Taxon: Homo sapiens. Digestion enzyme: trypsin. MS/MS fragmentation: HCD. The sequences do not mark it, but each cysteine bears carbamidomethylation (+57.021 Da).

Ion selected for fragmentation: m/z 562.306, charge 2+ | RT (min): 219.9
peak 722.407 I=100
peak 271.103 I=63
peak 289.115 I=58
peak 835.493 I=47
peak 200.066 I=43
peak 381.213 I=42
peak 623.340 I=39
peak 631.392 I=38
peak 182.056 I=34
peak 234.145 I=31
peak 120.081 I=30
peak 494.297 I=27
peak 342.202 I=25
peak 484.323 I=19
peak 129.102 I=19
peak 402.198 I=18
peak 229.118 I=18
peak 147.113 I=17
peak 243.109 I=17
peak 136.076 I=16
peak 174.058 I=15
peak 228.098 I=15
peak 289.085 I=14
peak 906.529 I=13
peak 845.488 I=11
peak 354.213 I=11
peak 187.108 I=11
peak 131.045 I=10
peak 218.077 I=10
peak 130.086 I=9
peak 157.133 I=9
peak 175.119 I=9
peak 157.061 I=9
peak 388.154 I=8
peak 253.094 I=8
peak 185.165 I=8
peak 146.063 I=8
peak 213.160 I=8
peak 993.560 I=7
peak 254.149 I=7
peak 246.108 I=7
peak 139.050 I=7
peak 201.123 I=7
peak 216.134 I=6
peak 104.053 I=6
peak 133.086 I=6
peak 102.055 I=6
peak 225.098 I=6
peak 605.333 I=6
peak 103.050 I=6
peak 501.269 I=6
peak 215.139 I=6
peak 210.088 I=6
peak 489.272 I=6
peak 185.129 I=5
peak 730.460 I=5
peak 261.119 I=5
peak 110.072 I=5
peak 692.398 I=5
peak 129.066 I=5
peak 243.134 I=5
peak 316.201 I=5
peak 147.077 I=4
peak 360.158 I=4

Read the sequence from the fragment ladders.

Precursor (2+) at m/z 562.306: neutral mass 1122.597 Da.

In the y series, reading runs from the C-terminus and begins at water plus a proton (19.018):
y1 147.113: +128.095 = K
y2 234.145: +87.032 = S
y3 381.213: +147.068 = F
y4 494.297: +113.084 = L/I
y5 623.340: +129.043 = E
y6 722.407: +99.067 = V
y7 835.493: +113.086 = L/I
y8 906.529: +71.036 = A
y9 993.560: +87.031 = S
Last y ion to MH+: 130.04 = S with the terminal +43.01

We read the b series from the N-terminus, starting from a proton (1.007):
b1 131.045: +130.038 = S with the terminal +43.01
b2 218.077: +87.032 = S
b3 289.115: +71.038 = A
b4 402.198: +113.083 = L/I
b5 501.269: +99.071 = V

(carb)-SSAIVEIFSK is the matched peptide, and its calculated mass is 1122.592 Da. The steps do not tell L from I, so the letters chosen there are not shown by the ladders.

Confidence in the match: 0.99
Assigned peaks:
y1: 147.113
y2: 234.145
y3: 381.213
y4: 494.297
y5: 623.340
y6: 722.407
y7: 835.493
y8: 906.529
y9: 993.560
b1: 131.045
b2: 218.077
b3: 289.115
b4: 402.198
b5: 501.269
y1-H2O: 129.102
y1-NH3: 130.086
y2-H2O: 216.134
y5-H2O: 605.333
b2-H2O: 200.066
b3-H2O: 271.103
a1: 103.050
a3: 261.119
internal AI-CO: 157.133
internal AI: 185.129
internal IV-CO: 185.165
internal VE-CO: 201.123
internal IV: 213.160
internal EI-CO: 215.139
internal VE: 229.118
internal EI: 243.134
internal IVE: 342.202
internal VEIF: 489.272
imm. E: 102.055
imm. F: 120.081